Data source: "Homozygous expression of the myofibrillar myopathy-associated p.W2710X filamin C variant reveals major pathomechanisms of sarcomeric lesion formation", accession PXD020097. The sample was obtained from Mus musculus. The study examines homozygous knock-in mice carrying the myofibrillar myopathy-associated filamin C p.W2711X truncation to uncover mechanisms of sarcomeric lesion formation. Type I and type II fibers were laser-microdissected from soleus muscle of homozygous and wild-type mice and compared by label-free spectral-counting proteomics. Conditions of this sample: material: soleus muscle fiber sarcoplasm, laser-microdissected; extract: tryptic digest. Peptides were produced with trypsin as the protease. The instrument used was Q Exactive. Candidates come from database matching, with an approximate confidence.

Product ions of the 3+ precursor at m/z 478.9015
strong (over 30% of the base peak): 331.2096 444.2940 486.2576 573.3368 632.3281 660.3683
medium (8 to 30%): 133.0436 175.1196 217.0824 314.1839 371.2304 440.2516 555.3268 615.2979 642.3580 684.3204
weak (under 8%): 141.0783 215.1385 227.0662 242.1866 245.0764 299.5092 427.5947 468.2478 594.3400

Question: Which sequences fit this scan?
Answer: KLEDEC[+57.0215]SELK[+27.9949]R
P(correct): 90%

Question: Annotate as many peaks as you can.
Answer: 133.0436 [imm(C(cam))], 175.1196 [y1], 217.0824 [internal-SE], 227.0662 [internal-ED-H2O], 242.1866 [b2], 245.0764 [internal-ED], 314.1839 [y2-NH3], 331.2096 [y2], 371.2304 [b3], 444.2940 [y3], 468.2478 [b4-H2O], 486.2576 [b4], 555.3268 [y4-H2O], 573.3368 [y4], 615.2979 [b5], 642.3580 [y5-H2O], 660.3683 [y5]

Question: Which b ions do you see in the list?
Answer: b2, b3, b4 and b5.

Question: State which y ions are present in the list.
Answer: y1, y2, y3, y4 and y5.